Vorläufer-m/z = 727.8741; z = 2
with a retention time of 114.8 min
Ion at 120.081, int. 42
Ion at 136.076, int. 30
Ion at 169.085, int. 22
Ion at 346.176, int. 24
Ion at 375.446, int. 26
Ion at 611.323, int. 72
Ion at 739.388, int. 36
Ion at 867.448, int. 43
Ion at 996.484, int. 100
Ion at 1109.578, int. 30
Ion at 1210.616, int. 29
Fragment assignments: 120.081 imm. F | 346.176 b3 | 611.323 y5 | 739.388 y6 | 867.448 y7 | 996.484 y8 | 1109.578 y9 | 1210.616 y10
Match: FPTLEQQAAFFR
Match confidence: near certain, 99%
Calculated monoisotopic mass: 1453.7354 Da
Error: -1.2 ppm
Explained intensity: 83%
Cleavages seen: 6 of 11
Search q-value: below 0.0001
Protein: ethanolamine kinase (CHLRE_06g291600v5, A0A2K3DQF6)
Location: 338-349
Neutral mass: 1453.734 Da
Order not shown by the fragments: F1-P2, A8-R12

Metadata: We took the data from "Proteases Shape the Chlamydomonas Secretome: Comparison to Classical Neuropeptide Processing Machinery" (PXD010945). Taxonomy: Chlamydomonas reinhardtii. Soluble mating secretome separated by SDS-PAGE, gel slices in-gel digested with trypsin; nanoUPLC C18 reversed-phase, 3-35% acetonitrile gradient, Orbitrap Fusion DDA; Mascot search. Conditions of this sample: material: soluble secretome of mating gametes; extract: SDS-PAGE gel slice, tryptic digest. Protein digestion was performed with trypsin. Acquisition was done on Orbitrap Fusion.